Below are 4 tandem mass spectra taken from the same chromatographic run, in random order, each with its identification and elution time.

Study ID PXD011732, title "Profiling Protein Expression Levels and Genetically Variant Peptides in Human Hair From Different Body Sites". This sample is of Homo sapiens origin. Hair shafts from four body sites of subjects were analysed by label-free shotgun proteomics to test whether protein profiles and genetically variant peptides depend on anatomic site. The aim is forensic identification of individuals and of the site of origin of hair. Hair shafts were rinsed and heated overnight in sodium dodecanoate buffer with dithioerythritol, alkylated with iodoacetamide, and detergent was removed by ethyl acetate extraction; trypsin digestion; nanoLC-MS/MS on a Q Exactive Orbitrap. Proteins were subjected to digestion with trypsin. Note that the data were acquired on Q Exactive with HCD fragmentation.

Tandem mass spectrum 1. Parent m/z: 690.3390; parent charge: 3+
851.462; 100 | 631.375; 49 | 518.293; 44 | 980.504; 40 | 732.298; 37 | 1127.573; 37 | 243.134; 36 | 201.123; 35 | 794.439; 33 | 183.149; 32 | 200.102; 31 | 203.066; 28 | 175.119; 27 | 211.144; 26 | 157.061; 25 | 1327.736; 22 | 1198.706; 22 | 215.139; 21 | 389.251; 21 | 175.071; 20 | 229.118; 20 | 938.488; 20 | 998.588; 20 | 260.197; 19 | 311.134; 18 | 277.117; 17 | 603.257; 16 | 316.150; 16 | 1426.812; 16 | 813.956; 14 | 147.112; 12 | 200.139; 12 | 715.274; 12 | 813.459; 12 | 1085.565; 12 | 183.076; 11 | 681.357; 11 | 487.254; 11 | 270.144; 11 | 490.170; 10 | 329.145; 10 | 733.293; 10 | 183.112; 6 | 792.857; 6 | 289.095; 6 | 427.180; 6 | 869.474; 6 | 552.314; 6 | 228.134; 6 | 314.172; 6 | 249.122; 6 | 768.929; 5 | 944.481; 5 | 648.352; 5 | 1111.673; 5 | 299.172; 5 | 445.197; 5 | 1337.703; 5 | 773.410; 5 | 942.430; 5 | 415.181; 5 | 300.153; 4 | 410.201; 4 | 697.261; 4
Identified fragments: y1 175.119 | b2 289.095 | y3 389.251 | internal-EPLF 487.254 | b4 490.170 | y4 518.293 | b5 603.257 | y5 631.375 | b6-17 715.274 | b6 732.298 | y6 794.439 | y7 851.462 | b8 942.430 | y8 980.504 | y9 1127.573 | y11 1337.703
Peptide call: C[+57.0215]QSNLEPLFEGYIETLR
Posterior probability: 0.99
tR = 108.4 min

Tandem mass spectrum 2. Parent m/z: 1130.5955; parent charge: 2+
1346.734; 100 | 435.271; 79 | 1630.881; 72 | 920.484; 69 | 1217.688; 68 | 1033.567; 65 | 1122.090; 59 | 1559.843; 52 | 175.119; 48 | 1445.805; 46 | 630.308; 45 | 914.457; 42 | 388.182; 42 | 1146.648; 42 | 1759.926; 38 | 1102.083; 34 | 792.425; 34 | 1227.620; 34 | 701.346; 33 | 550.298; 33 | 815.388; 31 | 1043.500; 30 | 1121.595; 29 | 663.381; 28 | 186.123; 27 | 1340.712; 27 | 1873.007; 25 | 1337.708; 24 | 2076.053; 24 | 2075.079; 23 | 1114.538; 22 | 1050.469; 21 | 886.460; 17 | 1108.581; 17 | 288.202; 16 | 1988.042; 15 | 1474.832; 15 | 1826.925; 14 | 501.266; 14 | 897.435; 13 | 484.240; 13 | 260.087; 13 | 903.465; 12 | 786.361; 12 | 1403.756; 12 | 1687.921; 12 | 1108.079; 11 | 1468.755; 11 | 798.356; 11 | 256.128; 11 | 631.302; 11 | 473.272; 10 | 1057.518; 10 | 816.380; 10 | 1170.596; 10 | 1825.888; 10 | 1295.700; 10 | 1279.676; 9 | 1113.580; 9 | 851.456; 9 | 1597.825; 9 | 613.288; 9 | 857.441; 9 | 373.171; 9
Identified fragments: y1 175.119 | b1 186.123 | b2-17 256.128 | y2 288.202 | b3 388.182 | y3 435.271 | a4 473.272 | b4-17 484.240 | b4 501.266 | y4 550.298 | b5-17 613.288 | b5 630.308 | y5 663.381 | b6 701.346 | y6 792.425 | b7-17 798.356 | b7 815.388 | a8 886.460 | b8-17 897.435 | y7-17 903.465 | b8 914.457 | y7 920.484 | y8 1033.567 | b9 1043.500 | b10 1114.538 | precursor-18^2+ 1121.595 | precursor-17^2+ 1122.090 | y9 1146.648 | y10 1217.688 | b11 1227.620 | b12 1340.712 | y11 1346.734 | y12 1445.805 | b13 1468.755 | y13 1559.843 | y14 1630.881 | y15 1759.926 | y16 1873.007 | y17 1988.042 | y18 2075.079
Peptide call: [+57.0215]-KSDLEANVEALIQEIDFLR
Posterior probability: 0.85
Not ruled out: K[+57.0215]SDLEANVEALIQEIDFLR 0.05
tR = 120.1 min

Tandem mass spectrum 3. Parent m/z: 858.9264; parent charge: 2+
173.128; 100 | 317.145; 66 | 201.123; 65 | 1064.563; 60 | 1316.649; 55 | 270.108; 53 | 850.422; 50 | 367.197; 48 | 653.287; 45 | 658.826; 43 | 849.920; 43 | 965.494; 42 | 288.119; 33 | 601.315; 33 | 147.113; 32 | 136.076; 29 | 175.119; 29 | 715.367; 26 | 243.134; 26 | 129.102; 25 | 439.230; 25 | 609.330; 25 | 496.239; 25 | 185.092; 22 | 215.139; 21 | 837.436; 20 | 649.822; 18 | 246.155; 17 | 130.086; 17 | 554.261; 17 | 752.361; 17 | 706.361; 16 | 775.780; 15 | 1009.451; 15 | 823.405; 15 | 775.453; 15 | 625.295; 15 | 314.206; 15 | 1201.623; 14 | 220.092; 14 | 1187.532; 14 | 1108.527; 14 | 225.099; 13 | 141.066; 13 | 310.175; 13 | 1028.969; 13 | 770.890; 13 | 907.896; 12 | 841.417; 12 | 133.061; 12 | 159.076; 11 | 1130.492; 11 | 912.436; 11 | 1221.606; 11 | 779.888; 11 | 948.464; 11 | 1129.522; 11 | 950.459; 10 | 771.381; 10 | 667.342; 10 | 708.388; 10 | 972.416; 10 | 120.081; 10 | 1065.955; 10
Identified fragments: y1-18 129.102 | y1-17 130.086 | imm. Y 136.076 | b2-18 141.066 | y1 147.113 | b2 159.076 | internal-EL-28 215.139 | internal-EL 243.134 | b3-18 270.108 | b3 288.119 | y2 310.175 | y3 367.197 | y4 496.239 | y10^2+ 601.315 | y5 609.330 | a6 625.295 | y11-18^2+ 649.822 | b6 653.287 | y11^2+ 658.826 | y12-18^2+ 706.361 | y6 708.388 | y12^2+ 715.367 | b7 752.361 | y13-18^2+ 770.890 | y13-17^2+ 771.381 | y13^2+ 779.888 | y14^2+ 823.405 | y7 837.436 | precursor-18^2+ 849.920 | precursor-17^2+ 850.422 | y8-17 948.464 | y8 965.494 | b9 1009.451 | y9 1064.563 | b10 1108.527 | y10 1201.623 | b11 1221.606 | y11 1316.649
Peptide call: ASELDHVQEVLEGYK
Posterior probability: 0.99
tR = 64.5 min

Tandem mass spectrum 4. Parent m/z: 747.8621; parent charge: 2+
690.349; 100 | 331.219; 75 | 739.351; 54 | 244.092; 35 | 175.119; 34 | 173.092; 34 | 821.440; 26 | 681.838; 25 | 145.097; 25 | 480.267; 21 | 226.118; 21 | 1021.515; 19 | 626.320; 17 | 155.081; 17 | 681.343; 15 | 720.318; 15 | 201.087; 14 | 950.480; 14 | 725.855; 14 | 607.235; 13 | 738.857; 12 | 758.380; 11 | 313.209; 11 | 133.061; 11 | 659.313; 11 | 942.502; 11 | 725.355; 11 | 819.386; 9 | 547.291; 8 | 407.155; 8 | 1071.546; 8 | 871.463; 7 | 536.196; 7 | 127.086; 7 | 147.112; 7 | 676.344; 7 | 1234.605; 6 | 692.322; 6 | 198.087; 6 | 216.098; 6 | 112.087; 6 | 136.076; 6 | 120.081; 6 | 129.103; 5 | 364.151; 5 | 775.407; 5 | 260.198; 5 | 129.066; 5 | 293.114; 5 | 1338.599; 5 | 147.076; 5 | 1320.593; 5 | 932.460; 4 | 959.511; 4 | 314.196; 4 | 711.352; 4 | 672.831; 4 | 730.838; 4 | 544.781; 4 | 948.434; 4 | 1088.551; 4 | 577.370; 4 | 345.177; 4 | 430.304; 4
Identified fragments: imm. R-17 112.087 | imm. Y 136.076 | internal-EA-28 173.092 | y1 175.119 | internal-EA 201.087 | a2 216.098 | b2 244.092 | internal-YE 293.114 | y2-18 313.209 | y2-17 314.196 | y2 331.219 | internal-YEA 364.151 | b3 407.155 | y8^2+ 480.267 | b4 536.196 | y9^2+ 544.781 | y4 547.291 | b5 607.235 | y10^2+ 626.320 | y5-17 659.313 | y5 676.344 | y11-18^2+ 681.343 | y11-17^2+ 681.838 | y11^2+ 690.349 | a6 692.322 | b6 720.318 | precursor-18^2+ 738.857 | precursor-17^2+ 739.351 | y6-17 758.380 | y6 775.407 | b7 819.386 | y7-17 871.463 | y8-17 942.502 | b8 948.434 | y9-17 1071.546 | y10-17 1234.605 | b11 1320.593
Peptide call: N[+0.9840]QYEALVETN[+0.9840]RR
Posterior probability: 0.98
tR = 52.0 min